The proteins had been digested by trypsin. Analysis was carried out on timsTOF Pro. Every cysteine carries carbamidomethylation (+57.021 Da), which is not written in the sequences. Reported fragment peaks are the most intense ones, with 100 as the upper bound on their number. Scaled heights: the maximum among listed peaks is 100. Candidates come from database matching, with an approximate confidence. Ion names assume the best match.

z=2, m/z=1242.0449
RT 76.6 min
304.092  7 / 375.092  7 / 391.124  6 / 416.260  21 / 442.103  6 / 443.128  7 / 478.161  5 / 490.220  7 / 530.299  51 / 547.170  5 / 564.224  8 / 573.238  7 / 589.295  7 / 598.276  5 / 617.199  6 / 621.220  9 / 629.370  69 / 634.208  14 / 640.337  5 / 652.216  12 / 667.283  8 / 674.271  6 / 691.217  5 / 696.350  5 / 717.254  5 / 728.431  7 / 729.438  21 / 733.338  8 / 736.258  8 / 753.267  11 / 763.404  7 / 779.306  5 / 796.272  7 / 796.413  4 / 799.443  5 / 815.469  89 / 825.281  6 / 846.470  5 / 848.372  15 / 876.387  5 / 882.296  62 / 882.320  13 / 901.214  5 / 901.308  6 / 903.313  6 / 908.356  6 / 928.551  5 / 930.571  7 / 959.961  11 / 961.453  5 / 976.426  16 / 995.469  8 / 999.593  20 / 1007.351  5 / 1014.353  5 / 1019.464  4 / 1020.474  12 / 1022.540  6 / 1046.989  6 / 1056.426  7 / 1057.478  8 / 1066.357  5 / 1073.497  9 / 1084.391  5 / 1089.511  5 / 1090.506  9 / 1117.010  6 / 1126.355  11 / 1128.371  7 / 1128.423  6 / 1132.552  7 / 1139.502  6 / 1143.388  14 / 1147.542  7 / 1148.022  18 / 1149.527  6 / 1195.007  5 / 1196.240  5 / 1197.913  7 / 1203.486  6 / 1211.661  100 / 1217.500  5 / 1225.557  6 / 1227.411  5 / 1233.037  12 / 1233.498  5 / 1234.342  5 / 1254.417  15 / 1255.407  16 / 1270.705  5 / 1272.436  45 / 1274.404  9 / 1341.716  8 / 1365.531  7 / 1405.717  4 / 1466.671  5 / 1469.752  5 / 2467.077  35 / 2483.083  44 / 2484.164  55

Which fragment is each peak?
  416.260 y3 +QLR
  530.299 y4 +N
  629.370 y5 +V
  728.431 y6 +V
  815.469 y7 +S
  928.551 y8 +L
  999.593 y9 +A
  1211.661 y11 +PD
  1469.752 y13 +EE
  959.961 y17(2+)
  1046.989 y19(2+) +SS
  1090.506 y20(2+) +S
  1147.542 y21(2+) +N
  304.092 b2 +(ac)-M(ox)N
  391.124 b3 +S
  478.161 b4 +S
  652.216 b6 +SS
  753.267 b7 +T
  1014.353 b9 +M(ox)N
  1143.388 b10 +E
  1272.436 b11 +E
  634.208 b6-H2O
  736.258 b7-NH3
  882.296 b8-H2O
  1126.355 b10-NH3
  1254.417 b11-H2O
  1255.407 b11-NH3
  1233.037 prec-H2O(2+)
  2483.083 prec

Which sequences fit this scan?
1) (ac)-M(ox)NSSSSTM(ox)NEEPDALSVVNQLR (prob. 99%)